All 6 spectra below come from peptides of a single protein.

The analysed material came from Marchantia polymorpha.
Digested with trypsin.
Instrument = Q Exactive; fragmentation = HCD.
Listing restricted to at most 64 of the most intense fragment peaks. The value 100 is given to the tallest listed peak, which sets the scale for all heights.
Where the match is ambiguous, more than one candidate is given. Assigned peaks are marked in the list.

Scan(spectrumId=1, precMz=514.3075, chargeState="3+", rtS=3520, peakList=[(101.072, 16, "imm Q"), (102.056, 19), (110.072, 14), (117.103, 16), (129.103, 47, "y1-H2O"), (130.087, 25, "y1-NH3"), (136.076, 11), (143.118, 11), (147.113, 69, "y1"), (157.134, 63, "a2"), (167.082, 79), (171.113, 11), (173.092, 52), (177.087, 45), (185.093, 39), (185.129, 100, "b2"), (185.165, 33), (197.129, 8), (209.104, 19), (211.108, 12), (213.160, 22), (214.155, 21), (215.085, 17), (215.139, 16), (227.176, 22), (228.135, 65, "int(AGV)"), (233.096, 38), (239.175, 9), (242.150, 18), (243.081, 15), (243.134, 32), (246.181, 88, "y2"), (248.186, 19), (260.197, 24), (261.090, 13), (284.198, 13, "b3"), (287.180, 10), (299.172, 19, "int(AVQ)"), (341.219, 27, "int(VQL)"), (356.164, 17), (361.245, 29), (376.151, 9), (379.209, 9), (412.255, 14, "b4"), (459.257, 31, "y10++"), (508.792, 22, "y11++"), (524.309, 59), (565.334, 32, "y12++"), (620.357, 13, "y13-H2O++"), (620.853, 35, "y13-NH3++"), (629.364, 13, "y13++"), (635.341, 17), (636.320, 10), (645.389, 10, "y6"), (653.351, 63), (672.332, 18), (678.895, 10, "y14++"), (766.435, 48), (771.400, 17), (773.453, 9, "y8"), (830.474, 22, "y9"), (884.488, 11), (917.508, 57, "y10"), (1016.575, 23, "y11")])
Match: LAVQLVSGGAGVKDVK (very high, 99%)
Likely co-fragmented peptide: EMLEYTLK/2 at m/z 513.76, with y2 at 260.197; b2 at 261.090; y3 at 361.245; y4 at 524.309; y5 at 653.351; y6 at 766.435

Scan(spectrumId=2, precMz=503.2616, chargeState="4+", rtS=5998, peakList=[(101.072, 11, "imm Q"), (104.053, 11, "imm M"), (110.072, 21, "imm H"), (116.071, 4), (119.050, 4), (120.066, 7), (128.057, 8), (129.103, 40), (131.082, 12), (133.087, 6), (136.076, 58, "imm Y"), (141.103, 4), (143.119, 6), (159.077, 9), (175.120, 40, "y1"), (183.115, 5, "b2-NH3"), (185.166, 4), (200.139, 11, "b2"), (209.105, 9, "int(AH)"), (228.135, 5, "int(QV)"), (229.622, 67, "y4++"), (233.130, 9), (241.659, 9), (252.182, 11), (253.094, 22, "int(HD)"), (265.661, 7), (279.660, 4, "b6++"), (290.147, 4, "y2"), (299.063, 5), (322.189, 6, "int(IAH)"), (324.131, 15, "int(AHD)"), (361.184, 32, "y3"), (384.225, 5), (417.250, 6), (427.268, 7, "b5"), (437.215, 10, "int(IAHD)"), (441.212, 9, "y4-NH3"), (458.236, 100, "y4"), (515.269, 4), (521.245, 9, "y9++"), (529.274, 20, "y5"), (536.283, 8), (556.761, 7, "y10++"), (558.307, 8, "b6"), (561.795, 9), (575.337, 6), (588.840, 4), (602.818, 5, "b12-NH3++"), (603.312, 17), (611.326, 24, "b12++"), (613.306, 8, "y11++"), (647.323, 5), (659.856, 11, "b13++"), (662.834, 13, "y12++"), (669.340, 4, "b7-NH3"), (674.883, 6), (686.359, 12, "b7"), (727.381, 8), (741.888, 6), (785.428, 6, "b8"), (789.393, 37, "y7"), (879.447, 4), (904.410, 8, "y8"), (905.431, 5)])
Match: AKGLGMQVIAHDPYAPADR (very high, 99%)

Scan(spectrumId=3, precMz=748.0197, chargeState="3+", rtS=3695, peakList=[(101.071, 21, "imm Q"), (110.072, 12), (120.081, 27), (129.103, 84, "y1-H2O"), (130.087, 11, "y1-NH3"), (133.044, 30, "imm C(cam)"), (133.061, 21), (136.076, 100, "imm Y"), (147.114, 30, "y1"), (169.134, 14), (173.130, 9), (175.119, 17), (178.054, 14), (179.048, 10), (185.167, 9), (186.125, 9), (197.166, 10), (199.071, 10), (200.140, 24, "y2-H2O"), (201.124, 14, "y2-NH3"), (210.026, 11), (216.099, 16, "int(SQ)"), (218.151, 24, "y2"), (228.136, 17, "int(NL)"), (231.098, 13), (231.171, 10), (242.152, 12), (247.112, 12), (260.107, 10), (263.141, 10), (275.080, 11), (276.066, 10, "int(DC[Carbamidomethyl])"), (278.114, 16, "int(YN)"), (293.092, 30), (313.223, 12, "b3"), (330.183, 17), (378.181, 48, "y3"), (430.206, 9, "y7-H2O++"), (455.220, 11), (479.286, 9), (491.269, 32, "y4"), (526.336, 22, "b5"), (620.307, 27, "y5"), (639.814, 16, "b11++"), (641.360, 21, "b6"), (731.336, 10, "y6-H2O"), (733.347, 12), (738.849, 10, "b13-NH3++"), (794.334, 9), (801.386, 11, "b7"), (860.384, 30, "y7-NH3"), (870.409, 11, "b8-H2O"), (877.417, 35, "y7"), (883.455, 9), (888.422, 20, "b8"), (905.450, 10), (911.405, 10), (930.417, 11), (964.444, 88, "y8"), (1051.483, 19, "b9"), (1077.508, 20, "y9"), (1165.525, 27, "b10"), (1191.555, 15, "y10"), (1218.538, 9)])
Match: KIANVDC[Carbamidomethyl]SYNLSQEELC[Carbamidomethyl]AK (very high, 99%)

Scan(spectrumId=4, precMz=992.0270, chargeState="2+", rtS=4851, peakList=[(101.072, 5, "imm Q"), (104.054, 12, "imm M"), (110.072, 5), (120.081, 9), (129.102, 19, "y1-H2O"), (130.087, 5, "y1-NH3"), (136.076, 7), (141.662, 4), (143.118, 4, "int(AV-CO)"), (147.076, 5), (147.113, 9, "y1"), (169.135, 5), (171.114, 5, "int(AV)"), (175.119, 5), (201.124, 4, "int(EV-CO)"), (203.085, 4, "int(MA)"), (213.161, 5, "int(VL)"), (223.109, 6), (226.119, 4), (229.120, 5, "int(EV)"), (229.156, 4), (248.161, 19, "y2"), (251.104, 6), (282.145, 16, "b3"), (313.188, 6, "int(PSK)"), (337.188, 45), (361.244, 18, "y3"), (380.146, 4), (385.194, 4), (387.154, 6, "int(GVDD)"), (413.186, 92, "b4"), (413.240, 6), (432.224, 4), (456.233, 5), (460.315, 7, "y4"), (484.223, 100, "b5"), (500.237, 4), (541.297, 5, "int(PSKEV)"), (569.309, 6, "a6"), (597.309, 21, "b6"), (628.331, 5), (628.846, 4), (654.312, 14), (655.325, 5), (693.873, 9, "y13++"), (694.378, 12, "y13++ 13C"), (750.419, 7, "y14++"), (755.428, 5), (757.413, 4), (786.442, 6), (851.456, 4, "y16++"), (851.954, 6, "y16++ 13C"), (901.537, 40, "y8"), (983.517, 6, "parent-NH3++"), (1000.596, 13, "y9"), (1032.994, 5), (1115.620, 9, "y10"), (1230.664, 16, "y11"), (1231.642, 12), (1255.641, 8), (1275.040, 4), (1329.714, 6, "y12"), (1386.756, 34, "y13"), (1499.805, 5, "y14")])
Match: [Gln->pyro-Glu]-QAVMAIGVDDVPSKEVLTK (very high, 99%)

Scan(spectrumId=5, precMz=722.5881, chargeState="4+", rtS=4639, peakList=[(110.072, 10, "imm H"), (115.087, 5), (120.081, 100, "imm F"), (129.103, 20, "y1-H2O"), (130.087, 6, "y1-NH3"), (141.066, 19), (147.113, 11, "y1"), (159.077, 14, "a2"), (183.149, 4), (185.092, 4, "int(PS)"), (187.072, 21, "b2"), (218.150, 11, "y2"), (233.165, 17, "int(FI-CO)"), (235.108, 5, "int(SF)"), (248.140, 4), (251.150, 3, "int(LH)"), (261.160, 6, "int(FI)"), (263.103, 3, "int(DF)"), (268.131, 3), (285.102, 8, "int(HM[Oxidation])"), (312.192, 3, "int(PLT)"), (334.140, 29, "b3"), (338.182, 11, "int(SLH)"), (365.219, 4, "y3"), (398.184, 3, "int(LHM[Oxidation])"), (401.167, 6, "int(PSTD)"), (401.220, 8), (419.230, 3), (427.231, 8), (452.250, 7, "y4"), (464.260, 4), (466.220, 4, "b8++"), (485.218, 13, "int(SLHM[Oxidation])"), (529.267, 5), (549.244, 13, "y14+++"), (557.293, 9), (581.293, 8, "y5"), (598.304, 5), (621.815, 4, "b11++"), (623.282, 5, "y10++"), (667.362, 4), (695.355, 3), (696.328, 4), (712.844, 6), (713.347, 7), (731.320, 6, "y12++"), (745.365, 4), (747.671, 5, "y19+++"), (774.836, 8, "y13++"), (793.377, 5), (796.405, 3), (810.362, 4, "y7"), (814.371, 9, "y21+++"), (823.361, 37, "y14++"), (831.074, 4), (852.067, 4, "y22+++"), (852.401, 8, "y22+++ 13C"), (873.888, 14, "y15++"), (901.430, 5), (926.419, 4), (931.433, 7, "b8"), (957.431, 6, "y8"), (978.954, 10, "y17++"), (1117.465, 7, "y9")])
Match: ADFISLHM[Oxidation]PLTPSTDKC[Carbamidomethyl]FNDESFAK (very high, 99%)

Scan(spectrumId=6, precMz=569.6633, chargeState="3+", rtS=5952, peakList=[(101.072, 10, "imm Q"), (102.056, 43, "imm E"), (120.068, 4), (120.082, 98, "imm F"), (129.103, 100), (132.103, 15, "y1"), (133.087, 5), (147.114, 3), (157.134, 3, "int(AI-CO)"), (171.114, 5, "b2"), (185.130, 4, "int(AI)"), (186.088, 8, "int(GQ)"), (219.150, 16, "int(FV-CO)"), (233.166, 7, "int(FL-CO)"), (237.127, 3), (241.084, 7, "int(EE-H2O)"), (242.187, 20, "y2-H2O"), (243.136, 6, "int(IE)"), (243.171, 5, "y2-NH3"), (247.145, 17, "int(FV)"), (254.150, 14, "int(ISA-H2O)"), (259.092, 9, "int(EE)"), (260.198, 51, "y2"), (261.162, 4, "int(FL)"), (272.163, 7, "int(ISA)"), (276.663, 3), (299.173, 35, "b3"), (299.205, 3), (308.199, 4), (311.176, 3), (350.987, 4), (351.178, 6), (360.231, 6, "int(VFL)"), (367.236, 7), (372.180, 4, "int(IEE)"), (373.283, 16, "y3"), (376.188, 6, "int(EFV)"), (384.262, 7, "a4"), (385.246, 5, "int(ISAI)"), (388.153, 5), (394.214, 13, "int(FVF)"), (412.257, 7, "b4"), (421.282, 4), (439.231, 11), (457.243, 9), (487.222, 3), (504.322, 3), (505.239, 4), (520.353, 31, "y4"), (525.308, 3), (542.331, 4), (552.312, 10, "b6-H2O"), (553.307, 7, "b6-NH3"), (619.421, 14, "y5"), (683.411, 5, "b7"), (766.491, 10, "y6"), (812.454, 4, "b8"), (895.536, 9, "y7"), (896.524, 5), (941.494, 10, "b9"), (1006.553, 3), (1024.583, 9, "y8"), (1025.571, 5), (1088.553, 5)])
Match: IGQISAIEEFVFLKL (very high, 99%)

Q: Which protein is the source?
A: D-3-phosphoglycerate dehydrogenase (AXG93_1333s1150, A0A176WQX5).

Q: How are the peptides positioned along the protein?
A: KIANVDCSYNLSQEELCAK (108-126), AKGLGMQVIAHDPYAPADR (247-265), ADFISLHMPLTPSTDKCFNDESFAK (283-307), LAVQLVSGGAGVKDVK (426-441), QAVMAIGVDDVPSKEVLTK (597-615), IGQISAIEEFVFLKL (616-630).

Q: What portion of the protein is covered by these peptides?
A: The protein has 630 residues and they cover 113 of them (18%).